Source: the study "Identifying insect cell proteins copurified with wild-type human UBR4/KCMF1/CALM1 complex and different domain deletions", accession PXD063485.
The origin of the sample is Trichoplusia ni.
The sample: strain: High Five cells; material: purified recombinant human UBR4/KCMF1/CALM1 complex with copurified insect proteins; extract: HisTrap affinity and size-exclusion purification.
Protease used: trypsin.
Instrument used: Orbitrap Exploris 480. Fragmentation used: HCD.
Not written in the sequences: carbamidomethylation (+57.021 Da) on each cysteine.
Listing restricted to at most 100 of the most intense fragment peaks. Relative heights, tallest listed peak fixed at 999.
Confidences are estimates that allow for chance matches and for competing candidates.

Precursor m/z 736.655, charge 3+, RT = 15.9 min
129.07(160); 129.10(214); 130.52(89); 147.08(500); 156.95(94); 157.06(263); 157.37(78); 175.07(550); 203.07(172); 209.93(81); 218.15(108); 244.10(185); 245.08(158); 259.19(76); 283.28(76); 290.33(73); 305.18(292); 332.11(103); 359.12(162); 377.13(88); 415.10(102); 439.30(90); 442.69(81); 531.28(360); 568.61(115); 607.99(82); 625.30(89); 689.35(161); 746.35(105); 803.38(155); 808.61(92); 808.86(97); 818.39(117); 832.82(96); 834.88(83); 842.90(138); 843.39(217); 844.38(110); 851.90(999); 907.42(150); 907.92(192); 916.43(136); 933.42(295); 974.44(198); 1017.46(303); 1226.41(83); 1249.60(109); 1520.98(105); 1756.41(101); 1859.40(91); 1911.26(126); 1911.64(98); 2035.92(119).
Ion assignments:
129.10	y1-H2O
147.08	a2
157.06	b2-H2O
175.07	b2
203.07	int(SD)
218.15	y2
244.10	b3-H2O
245.08	int(DE)
305.18	y3
332.11	int(SDE)
359.12	b4-H2O
377.13	b4
531.28	y5
689.35	y7
746.35	y14++
803.38	y15++
818.39	y8
842.90	y16-H2O++
843.39	y16-NH3++
851.90	y16++
907.42	y17-H2O++
907.92	y17-NH3++
916.43	y17++
933.42	y9
1017.46	y19++
1249.60	y12
Match: SSSDEPNQNSTKDESAPESAK
Confidence in the match: 99%
Not ruled out: -
PTMs: none | Elemental formula: C86H138N26O42 | Theoretical neutral mass: 2206.9462 Da | Share of listed intensity explained: 70% | Bond coverage: 12 of 20 | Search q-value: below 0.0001 | Species: Trichoplusia ni | Neutral mass: 2206.943 Da